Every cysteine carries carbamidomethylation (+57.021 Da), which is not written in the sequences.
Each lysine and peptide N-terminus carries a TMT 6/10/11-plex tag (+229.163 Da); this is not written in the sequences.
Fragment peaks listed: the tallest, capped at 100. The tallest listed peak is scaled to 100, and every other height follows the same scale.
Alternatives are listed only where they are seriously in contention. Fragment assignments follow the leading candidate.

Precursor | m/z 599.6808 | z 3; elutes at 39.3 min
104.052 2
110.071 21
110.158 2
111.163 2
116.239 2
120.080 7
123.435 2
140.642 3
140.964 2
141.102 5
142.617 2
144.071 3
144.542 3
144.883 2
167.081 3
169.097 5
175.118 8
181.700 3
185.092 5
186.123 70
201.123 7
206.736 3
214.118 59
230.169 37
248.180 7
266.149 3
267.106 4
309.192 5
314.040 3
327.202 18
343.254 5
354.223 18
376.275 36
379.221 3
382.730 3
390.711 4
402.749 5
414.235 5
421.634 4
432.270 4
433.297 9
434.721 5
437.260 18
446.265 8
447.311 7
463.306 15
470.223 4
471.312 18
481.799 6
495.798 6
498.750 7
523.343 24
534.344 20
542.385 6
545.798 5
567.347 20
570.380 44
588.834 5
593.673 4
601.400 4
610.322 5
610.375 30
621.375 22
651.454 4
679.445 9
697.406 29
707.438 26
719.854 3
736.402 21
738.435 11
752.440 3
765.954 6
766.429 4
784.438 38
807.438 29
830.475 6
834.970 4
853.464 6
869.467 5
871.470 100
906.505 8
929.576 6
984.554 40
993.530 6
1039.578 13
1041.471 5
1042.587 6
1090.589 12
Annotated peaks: {"376.275": "y1+ +K", "463.306": "y2+ +S", "534.344": "y3+ +A", "621.375": "y4+ +S", "736.402": "y5+ +D", "807.438": "y6+ +A", "906.505": "y7+ +V", "993.530": "y8+ +S", "1090.589": "y9+ +P", "545.798": "y9++", "343.254": "b1+ +L", "471.312": "b3+ +GA", "570.380": "b4+ +V", "707.438": "b5+ +H", "354.223": "b5++", "402.749": "b6++ +P", "446.265": "b7++ +S", "495.798": "b8++ +V", "588.834": "b10++ +AD", "437.260": "b7-H2O++", "542.385": "a4+", "679.445": "a5+", "593.673": "precursor-H2O+++", "470.223": "internal PSVAD", "110.071": "Imm-H", "230.169": "intact tag"}
Match: LGAVHPSVADSASK
Assignment confidence: firm
PTMs: only the fixed ones
Calculated mass: 1796.0198 Da
Explained intensity: 38%
Protein: Acyl-CoA dehydrogenase family member 9 (ACAD9, A0ABI7WV24)
Taxon: Felis catus
Measured neutral mass: 1796.021 Da

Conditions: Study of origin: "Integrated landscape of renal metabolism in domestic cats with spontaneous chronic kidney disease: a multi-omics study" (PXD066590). Origin (species): Felis catus. The sample: material: kidney cortex. Digested with trypsin. Acquisition instrument: Orbitrap Fusion Lumos.